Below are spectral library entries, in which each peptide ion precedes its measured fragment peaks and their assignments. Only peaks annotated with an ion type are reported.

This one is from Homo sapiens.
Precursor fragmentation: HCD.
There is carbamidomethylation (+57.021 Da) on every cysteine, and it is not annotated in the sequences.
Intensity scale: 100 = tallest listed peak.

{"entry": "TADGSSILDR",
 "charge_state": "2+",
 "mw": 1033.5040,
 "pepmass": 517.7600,
 "ions": {"145.060": [2, "internal GS"],"145.097": [83, "a2"],"155.081": [1, "b2-H2O"],"158.092": [2, "y1-NH3"],"159.077": [1, "internal AD-CO"],"173.056": [3, "internal DG"],"173.092": [41, "b2"],"175.119": [31, "y1"],"187.072": [2, "internal AD"],"232.094": [1, "internal GSS"],"244.094": [7, "internal ADG"],"270.109": [2, "b3-H2O"],"273.121": [3, "y2-NH3"],"288.119": [11, "b3"],"290.146": [3, "y2"],"327.130": [7, "b4-H2O"],"345.143": [2, "b4"],"386.208": [2, "y3-NH3"],"403.230": [14, "y3"],"603.345": [26, "y5"],"690.380": [17, "y6"],"729.387": [2, "y7-H2O"],"747.400": [62, "y7"],"844.411": [13, "y8-H2O"],"862.427": [100, "y8"],"933.464": [12, "y9"]}}
P(correct): 99%

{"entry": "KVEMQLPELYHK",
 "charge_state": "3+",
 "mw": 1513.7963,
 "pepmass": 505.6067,
 "ions": {"110.072": [15, "imm(H)"],"129.102": [20, "y1-H2O"],"130.087": [5, "y1-NH3"],"136.076": [2, "imm(Y)"],"147.113": [7, "y1"],"199.108": [9, "internal PE-CO"],"227.102": [15, "internal PE"],"229.118": [2, "internal VE"],"260.106": [7, "internal MQ"],"266.161": [16, "y2-H2O"],"284.172": [24, "y2"],"301.129": [10, "internal YH"],"308.661": [6, "b5++"],"339.203": [9, "b3-H2O"],"340.186": [12, "b3-NH3"],"357.214": [11, "b3"],"371.138": [6, "internal EMQ-H2O"],"384.706": [11, "y6-H2O++"],"389.148": [9, "internal EMQ"],"393.711": [39, "y6++"],"414.210": [5, "internal LYH"],"447.234": [14, "y3"],"468.243": [10, "internal QLPE"],"488.255": [26, "b4"],"502.234": [3, "internal EMQL"],"503.247": [5, "internal PELY"],"542.306": [3, "y4-H2O"],"560.319": [18, "y4"],"588.317": [4, "a5"],"598.304": [8, "b5-H2O"],"599.286": [22, "b5-NH3"],"616.312": [46, "b5"],"640.309": [20, "internal PELYH"],"671.350": [8, "y5-H2O"],"689.361": [18, "y5"],"701.400": [6, "a6"],"711.384": [2, "b6-H2O"],"712.372": [5, "b6-NH3"],"729.396": [16, "b6"],"768.406": [10, "y6-H2O"],"786.414": [100, "y6"],"899.502": [4, "y7"]}}
P(correct): 99%

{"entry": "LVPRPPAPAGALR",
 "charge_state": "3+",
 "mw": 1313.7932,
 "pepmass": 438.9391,
 "ions": {"141.102": [2, "internal PA-CO"],"169.097": [2, "internal PA"],"175.119": [6, "y1"],"185.165": [36, "a2"],"195.113": [5, "internal PP"],"213.160": [7, "b2"],"254.161": [24, "internal PR"],"292.679": [7, "y6++"],"297.156": [1, "internal APAG"],"416.260": [5, "y4"],"425.251": [6, "y9++"],"487.298": [6, "y5"],"519.305": [10, "internal PRPPA"],"551.828": [100, "y11++"],"584.351": [7, "y6"],"601.363": [2, "y12++"],"731.455": [2, "b7"],"752.440": [2, "y8"],"832.472": [2, "y9-NH3"],"849.493": [28, "y9"]}}
P(correct): 99%

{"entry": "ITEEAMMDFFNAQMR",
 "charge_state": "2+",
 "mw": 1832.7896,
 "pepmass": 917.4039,
 "ions": {"102.056": [12, "imm(E)"],"104.053": [15, "imm(M)"],"120.081": [34, "imm(F)"],"175.120": [25, "y1"],"187.145": [26, "a2"],"197.129": [31, "b2-H2O"],"201.088": [11, "internal EA"],"203.103": [8, "internal TE-CO"],"213.088": [11, "internal TE-H2O"],"215.140": [26, "b2"],"231.098": [25, "internal TE"],"241.082": [10, "internal EE-H2O"],"259.092": [16, "internal EE"],"306.160": [14, "y2"],"312.120": [10, "internal EEA-H2O"],"326.172": [23, "b3-H2O"],"330.130": [24, "internal EEA"],"344.183": [12, "b3"],"360.141": [24, "internal TEE"],"431.179": [35, "internal TEEA"],"434.219": [17, "y3"],"473.224": [15, "b4"],"505.256": [12, "y4"],"526.253": [8, "b5-H2O"],"544.263": [14, "b5"],"619.300": [33, "y5"],"657.294": [8, "b6-H2O"],"675.303": [8, "b6"],"766.368": [40, "y6"],"913.438": [64, "y7"],"1028.464": [84, "y8"],"1159.505": [100, "y9"],"1290.547": [74, "y10"],"1361.584": [43, "y11"],"1490.625": [15, "y12"],"1619.662": [11, "y13"]}}
P(correct): 99%

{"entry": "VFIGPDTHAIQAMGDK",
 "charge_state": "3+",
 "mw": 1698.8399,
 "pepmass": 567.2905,
 "ions": {"101.072": [3, "imm(Q)"],"110.072": [7, "imm(H)"],"120.082": [100, "imm(F)"],"127.087": [6, "internal GP-CO"],"129.103": [21, "y1-H2O"],"130.087": [14, "y1-NH3"],"143.119": [30, "internal IG-CO"],"147.114": [24, "y1"],"155.082": [5, "internal GP"],"171.114": [11, "internal IG"],"185.093": [4, "internal PD-CO"],"213.088": [9, "internal PD"],"219.150": [92, "a2"],"233.166": [11, "internal FI-CO"],"239.116": [6, "internal TH"],"247.146": [48, "b2"],"261.161": [4, "internal FI"],"262.141": [9, "y2"],"270.110": [9, "internal GPD"],"319.163": [19, "y3"],"371.157": [4, "internal GPDT"],"450.204": [11, "y4"],"485.745": [8, "y9++"],"521.239": [11, "y5"],"536.270": [14, "y10++"],"593.784": [4, "y11++"],"632.272": [5, "y6-NH3"],"633.300": [4, "y12-H2O++"],"642.309": [22, "y12++"],"649.301": [8, "y6"],"661.815": [7, "y13-H2O++"],"662.313": [8, "y13-NH3++"],"670.821": [60, "y13++"],"718.360": [4, "y14-H2O++"],"718.857": [4, "y14-H2O++ isotope"],"727.363": [27, "y14++"],"762.386": [16, "y7"],"833.423": [26, "y8"],"970.483": [13, "y9"],"1071.532": [5, "y10"]}}
P(correct): 99%

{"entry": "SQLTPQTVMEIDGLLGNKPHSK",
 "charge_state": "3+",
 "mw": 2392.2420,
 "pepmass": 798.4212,
 "ions": {"110.072": [4, "imm(H)"],"129.103": [7, "y1-H2O"],"199.071": [9, "b2-NH3"],"215.139": [13, "internal LT"],"216.098": [100, "b2"],"226.119": [16, "y4-NH3++"],"235.119": [5, "internal PH"],"309.156": [7, "internal TPQ-H2O"],"327.168": [10, "internal TPQ"],"329.181": [28, "b3"],"412.218": [9, "b4-H2O"],"430.229": [20, "b4"],"450.245": [9, "y4-H2O"],"468.256": [28, "y4"],"655.349": [11, "b6"],"767.416": [22, "y7"],"792.418": [5, "prec-H2O+++"],"819.440": [5, "y15++"],"869.962": [7, "y16++"],"880.505": [12, "y8"],"973.523": [8, "y18-H2O++"],"974.008": [10, "y18-NH3++"],"982.517": [94, "y18++"],"1033.042": [29, "y19++"],"1050.608": [18, "y10"],"1080.583": [5, "y20-H2O++"],"1089.580": [17, "y20++"],"1165.630": [13, "y11"],"1278.726": [8, "y12"],"1407.763": [7, "y13"],"1538.797": [9, "y14"],"1738.936": [5, "y16"]}}
P(correct): 99%